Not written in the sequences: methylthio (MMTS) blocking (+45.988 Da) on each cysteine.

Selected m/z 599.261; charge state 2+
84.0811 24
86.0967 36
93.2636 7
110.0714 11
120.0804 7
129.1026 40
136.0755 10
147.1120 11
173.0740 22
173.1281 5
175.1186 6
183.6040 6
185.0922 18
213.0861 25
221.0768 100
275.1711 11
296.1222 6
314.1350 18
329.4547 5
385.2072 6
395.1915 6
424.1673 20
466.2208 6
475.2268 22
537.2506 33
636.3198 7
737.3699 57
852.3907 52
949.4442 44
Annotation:
84.08	Imm-K-NH3
86.10	Imm-L/I
129.10	y(1)-H2O+
147.11	y(1)+
185.09	PD-CO internal
213.09	PD internal
221.08	a(2)+
275.17	y(3)+
296.12	PDT-H2O internal
314.14	PDT internal
424.17	y(4)+
466.22	y(9)-H2O++
475.23	y(9)++
537.25	y(5)+
636.32	y(6)+
737.37	y(7)+
852.39	y(8)+
949.44	y(9)+
Peptide call: CVPDTVLCGAK (0.99)
Calculated mass: 1196.5062 Da; Matched intensity: 86%; Bonds covered: 8 of 10; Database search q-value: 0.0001; Organism: Saccharomyces cerevisiae; Observed mass: 1196.507 Da

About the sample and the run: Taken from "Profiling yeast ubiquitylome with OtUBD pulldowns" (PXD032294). The sample was prepared from Saccharomyces cerevisiae. Conditions of this sample: material: whole cell lysate, affinity pulldown eluate; medium: YPD; time: mid-exponential phase. The digest was prepared with trypsin. The instrument used was Q Exactive.